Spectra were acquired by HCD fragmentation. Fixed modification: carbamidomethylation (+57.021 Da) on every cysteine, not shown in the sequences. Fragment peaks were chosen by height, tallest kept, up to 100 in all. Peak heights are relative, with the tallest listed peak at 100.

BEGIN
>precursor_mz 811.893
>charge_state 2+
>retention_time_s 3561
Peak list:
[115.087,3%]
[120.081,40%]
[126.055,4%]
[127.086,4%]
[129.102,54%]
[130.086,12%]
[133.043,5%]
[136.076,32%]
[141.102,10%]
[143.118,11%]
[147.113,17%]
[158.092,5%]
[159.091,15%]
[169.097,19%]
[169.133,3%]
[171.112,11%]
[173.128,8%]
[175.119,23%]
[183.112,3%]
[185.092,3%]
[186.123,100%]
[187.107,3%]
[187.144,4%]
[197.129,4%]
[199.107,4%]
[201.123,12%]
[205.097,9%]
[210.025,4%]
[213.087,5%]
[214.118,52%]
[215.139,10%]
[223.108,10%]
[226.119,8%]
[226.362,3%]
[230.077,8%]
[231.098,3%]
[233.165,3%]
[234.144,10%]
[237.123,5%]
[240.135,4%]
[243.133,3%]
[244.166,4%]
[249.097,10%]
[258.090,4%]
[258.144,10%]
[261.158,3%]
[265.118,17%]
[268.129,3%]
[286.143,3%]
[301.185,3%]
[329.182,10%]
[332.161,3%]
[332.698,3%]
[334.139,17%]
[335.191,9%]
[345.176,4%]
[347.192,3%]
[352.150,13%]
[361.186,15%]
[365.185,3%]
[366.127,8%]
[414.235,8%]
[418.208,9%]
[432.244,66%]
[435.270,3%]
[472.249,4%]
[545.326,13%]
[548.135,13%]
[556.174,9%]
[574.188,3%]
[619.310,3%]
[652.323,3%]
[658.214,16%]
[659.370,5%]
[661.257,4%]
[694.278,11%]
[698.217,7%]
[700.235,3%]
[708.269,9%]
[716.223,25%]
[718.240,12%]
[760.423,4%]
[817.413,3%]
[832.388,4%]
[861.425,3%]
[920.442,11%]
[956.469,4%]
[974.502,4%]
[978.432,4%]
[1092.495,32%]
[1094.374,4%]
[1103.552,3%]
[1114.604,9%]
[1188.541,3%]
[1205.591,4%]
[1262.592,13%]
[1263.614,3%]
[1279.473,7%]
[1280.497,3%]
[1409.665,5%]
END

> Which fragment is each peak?
120.081 immonium F, 129.102 y1-H2O, 130.086 y1-NH3, 133.043 immonium C(cam), 143.118 internal GI-CO, 147.113 y1, 171.112 internal GI, 186.123 a2, 199.107 internal PT, 205.097 internal FG, 214.118 b2, 234.144 y2, 329.182 internal TNL, 335.191 y3, 361.186 b3, 414.235 y4-H2O, 418.208 b4, 432.244 y4, 545.326 y5, 659.370 y6, 760.423 y7, 920.442 y8, 1092.495 y10, 1188.541 y11-NH3, 1205.591 y11, 1262.592 y12, 1409.665 y13

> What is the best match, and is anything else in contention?
NVFGIGDCTNLPTSK
Estimated probability: 99%
Alternative assignments: none

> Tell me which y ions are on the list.
y1, y2, y3, y4, y5, y6, y7, y8, y10, y11, y12 and y13.